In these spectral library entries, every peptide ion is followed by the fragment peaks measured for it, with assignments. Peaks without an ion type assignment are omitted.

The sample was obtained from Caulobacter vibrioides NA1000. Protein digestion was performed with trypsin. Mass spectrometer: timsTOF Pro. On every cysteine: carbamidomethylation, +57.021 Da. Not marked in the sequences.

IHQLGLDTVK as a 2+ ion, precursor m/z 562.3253
• 223.156[2%] a2
• 251.149[14%] b2
• 347.228[7%] y3
• 361.195[2%] b3-H2O
• 379.207[16%] b3
• 430.733[3%] b8-H2O^2
• 492.294[9%] b4
• 496.781[4%] y9-H2O^2
• 549.312[6%] b5
• 553.811[9%] prec-NH3^2
• 575.339[3%] y5
• 632.359[17%] y6
• 745.444[30%] y7
• 777.419[5%] b7
• 855.480[2%] y8-H2O
• 856.481[28%] y8-NH3
• 873.505[59%] y8
• 878.467[10%] b8
• 1010.564[8%] y9
• 1123.645[100%] prec
Confidence: very strong

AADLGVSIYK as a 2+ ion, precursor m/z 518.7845
• 258.109[28%] b3
• 385.206[10%] internal DLGV
• 406.230[7%] y3-NH3
• 423.261[14%] y3
• 510.288[34%] y4
• 666.377[100%] y6
• 779.469[18%] y7
• 894.486[69%] y8
Confidence: very strong